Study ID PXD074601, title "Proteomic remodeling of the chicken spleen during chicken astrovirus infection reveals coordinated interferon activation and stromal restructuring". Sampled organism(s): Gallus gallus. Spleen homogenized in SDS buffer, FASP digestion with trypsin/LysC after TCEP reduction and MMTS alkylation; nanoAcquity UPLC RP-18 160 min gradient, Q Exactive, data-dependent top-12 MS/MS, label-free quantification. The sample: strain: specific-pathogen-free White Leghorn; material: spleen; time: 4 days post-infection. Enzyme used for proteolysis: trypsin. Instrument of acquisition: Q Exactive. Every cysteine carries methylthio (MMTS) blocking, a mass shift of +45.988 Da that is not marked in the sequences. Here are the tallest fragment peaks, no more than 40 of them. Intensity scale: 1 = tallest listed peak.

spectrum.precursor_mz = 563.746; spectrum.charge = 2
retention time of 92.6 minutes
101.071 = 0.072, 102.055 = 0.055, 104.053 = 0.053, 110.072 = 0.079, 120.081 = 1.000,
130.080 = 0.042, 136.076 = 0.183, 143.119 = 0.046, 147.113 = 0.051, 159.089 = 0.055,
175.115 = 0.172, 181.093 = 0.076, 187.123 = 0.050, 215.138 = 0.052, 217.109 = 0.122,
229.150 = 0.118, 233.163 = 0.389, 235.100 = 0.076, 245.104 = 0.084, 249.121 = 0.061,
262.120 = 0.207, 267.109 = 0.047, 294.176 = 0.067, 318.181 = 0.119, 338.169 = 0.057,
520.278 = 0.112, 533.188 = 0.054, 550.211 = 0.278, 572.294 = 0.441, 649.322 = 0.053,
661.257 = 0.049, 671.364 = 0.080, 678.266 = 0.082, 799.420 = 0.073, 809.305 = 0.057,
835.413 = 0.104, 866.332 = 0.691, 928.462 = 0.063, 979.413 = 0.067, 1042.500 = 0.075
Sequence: FLGMQPCER
Conf.: high
Close rivals: none found
Mods: only the fixed ones; Chemical formula: C47H75N13O13S3; Monoisotopic mass: 1125.4769 Da; Explained intensity: 52%; Backbone bonds with an ion: 5 of 8; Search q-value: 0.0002; Residues the ladder does not order: P6-R9
Peak assignments:
101.071 = 0.072 [imm Q], 102.055 = 0.055 [imm E], 104.053 = 0.053 [imm M], 110.072 = 0.079 [?], 120.081 = 1.000 [imm F],
130.080 = 0.042 [?], 136.076 = 0.183 [?], 143.119 = 0.046 [?], 147.113 = 0.051 [?], 159.089 = 0.055 [?],
175.115 = 0.172 [?], 181.093 = 0.076 [?], 187.123 = 0.050 [?], 215.138 = 0.052 [?], 217.109 = 0.122 [?],
229.150 = 0.118 [?], 233.163 = 0.389 [a2], 235.100 = 0.076 [?], 245.104 = 0.084 [?], 249.121 = 0.061 [?],
262.120 = 0.207 [?], 267.109 = 0.047 [?], 294.176 = 0.067 [?], 318.181 = 0.119 [b3], 338.169 = 0.057 [?],
520.278 = 0.112 [?], 533.188 = 0.054 [y4-NH3], 550.211 = 0.278 [y4], 572.294 = 0.441 [?], 649.322 = 0.053 [?],
661.257 = 0.049 [?], 671.364 = 0.080 [?], 678.266 = 0.082 [y5], 799.420 = 0.073 [?], 809.305 = 0.057 [y6],
835.413 = 0.104 [?], 866.332 = 0.691 [y7], 928.462 = 0.063 [?], 979.413 = 0.067 [y8], 1042.500 = 0.075 [?]